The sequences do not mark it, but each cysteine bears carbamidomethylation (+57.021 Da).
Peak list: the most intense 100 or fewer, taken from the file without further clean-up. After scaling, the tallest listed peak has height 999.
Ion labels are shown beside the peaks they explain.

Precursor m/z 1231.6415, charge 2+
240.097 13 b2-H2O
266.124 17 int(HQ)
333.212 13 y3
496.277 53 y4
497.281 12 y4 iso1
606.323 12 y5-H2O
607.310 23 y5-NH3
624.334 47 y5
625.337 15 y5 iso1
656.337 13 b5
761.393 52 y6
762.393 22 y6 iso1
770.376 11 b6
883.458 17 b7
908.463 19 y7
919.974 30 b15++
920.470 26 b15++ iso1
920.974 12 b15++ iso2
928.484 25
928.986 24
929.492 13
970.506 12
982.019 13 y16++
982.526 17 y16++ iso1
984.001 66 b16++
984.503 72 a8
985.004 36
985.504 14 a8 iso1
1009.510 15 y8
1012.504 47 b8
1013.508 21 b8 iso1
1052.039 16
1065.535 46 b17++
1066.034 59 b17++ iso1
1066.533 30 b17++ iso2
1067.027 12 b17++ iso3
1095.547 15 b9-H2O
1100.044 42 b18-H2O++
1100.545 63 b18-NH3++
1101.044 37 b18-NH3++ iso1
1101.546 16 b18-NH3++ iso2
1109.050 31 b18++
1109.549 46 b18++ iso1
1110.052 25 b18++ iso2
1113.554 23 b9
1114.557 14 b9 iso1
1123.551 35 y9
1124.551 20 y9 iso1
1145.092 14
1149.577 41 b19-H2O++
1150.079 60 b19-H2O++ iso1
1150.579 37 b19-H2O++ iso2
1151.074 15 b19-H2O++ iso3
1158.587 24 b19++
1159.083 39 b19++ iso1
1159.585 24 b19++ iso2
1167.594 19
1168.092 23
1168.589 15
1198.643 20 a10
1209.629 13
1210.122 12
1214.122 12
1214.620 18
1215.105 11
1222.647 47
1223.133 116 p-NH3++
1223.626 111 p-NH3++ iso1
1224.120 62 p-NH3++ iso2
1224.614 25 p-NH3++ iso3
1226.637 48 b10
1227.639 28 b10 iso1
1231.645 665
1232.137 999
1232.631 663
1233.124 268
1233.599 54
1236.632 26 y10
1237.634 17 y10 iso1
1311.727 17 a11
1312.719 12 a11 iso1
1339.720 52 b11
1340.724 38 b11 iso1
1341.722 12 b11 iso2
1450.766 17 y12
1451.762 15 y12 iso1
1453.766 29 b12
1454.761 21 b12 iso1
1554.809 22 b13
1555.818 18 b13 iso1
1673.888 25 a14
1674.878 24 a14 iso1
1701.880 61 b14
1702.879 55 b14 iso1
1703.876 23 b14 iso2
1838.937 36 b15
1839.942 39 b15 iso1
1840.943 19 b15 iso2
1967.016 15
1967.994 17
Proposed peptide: [Acetyl]-SQLERNIETIINTFHQYSVK, probability 0.99
Chemical formula: C109H172N30O35
Calculated mass: 2461.2601 Da
Mass error: +3.4 ppm
Intensity explained: 45%
Protein match: Protein S100-A9 (S100A9, P06702)
Location: 6-25
Neutral mass: 2461.268 Da
Order taken from the database: S1-E4

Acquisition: This sample is of Homo sapiens origin. Note that fragmentation was by HCD.